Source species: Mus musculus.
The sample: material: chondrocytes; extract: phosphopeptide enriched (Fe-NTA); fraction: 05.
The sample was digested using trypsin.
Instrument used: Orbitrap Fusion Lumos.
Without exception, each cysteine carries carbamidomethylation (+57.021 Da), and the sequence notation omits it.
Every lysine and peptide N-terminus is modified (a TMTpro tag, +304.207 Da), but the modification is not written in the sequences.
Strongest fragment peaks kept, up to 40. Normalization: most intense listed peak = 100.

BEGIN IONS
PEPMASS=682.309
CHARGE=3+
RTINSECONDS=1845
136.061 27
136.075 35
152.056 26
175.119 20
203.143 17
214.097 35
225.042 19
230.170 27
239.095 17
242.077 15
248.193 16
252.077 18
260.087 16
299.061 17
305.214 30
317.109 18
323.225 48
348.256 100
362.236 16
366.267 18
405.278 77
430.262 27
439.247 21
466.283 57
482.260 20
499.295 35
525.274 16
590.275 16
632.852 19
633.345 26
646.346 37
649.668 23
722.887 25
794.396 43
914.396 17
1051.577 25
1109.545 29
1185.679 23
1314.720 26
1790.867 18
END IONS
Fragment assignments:
175.12  y1 +R
914.40  y10
362.24  b1 +G
794.40  b7
136.08  immonium Y
305.21  tag ion
Candidate sequences:
1) GSSSGGGYSSGSSSYGSGGR (0.60)
Neutral mass: 2043.905 Da